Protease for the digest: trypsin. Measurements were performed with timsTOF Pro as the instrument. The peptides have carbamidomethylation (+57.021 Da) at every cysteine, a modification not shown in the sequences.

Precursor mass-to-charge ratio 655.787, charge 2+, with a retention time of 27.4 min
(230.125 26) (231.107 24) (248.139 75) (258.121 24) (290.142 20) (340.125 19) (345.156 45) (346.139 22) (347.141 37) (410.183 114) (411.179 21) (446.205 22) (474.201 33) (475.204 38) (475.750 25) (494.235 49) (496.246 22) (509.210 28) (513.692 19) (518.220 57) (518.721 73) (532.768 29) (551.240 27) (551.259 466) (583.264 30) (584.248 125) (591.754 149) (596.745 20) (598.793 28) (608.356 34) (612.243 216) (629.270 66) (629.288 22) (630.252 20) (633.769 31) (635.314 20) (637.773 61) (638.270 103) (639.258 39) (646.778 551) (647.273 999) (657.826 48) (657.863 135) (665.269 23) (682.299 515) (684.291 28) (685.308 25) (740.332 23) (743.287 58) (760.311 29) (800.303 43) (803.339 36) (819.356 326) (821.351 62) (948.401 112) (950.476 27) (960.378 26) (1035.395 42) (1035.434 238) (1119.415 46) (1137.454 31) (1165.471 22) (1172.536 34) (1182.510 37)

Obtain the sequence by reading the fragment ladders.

The precursor at m/z 655.787 with charge 2+ has a neutral mass of 1309.559 Da.

y ladder from the C-terminus, baseline water + proton = 19.018:
y(n) 494.235: +475.217 = an unread stretch
y(n) 551.259: +57.024 = G
y(n) 682.299: +131.040 = M
y(n) 819.356: +137.057 = H
y(n) 948.401: +129.045 = E
y(n) 1035.434: +87.033 = S
y(n) 1182.510: +147.076 = F
What remains between the final y ion and the whole peptide (MH+)? 128.06 = Q

b ladder, starting at 1.007 for a proton, read from the N-terminus:
b(n) 629.270: +628.263 = an unread stretch
b(n) 760.311: +131.041 = M

Sequence with mass gaps: QFSEHMG[475.217 Da].

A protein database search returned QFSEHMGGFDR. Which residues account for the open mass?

GFDR accounts for the 475.217 gap (calc. 475.218).
Calculated mass 1309.551 Da; observed 1309.559 Da.

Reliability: 0.99
Peaks accounted for: 647.273 precursor-NH3++, 646.778 precursor-H2O++, 682.299 y6+, 551.259 y5+, 819.356 y7+, 1035.434 y9+, 612.243 b5-NH3+, 591.754 y10++, 410.183 y7++, 948.401 y8+, 248.139 a2+, 518.721 y9++ iso1, 629.270 b5+, 743.287 b6-NH3+, 518.220 y9++, 494.235 y4+, 1119.415 b10-NH3+, 345.156 b3-H2O+, 800.303 b7-NH3+, 1182.510 y10+, 474.201 b4-H2O+, 760.311 b6+, 509.210 y9-H2O++, 258.121 b2-H2O+, 665.269 y6-NH3+, 346.139 b3-NH3+, 1165.471 y10-NH3+